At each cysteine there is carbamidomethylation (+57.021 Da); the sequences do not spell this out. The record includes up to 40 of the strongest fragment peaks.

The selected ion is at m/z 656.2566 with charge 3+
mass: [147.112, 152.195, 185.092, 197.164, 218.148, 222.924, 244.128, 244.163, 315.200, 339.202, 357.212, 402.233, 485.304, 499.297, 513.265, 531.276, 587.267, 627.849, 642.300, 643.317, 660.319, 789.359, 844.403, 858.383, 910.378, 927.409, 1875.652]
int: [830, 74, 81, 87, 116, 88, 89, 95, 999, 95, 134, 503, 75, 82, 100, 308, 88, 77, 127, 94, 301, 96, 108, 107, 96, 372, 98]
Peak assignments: 147.112 y(1) | 218.148 y(2) | 315.200 y(3) | 402.233 y(4) | 531.276 y(5) | 660.319 y(6) | 789.359 y(7) | 357.212 b(3) | 485.304 b(4) | 844.403 b(7) | 513.265 y(5)-H2O | 642.300 y(6)-H2O | 858.383 y(8)-H3PO4 | 339.202 b(3)-H2O | 185.092 internal SP | 244.128 internal DK
Best candidate: KLDKDDES[+79.9663]S[+79.9663]EEESPAK
ID confidence: 0.99
Mods: phosphorylation on S8 and phosphorylation on S9 | Elemental formula: C73H121N19O40P2 | Matched intensity: 76%

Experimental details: This sample is of Xenopus tropicalis origin. Experimental condition: material: embryos; time: stage 24; genotype: control morpholino injected; treatment: control morpholino. For these measurements the instrument was Q Exactive.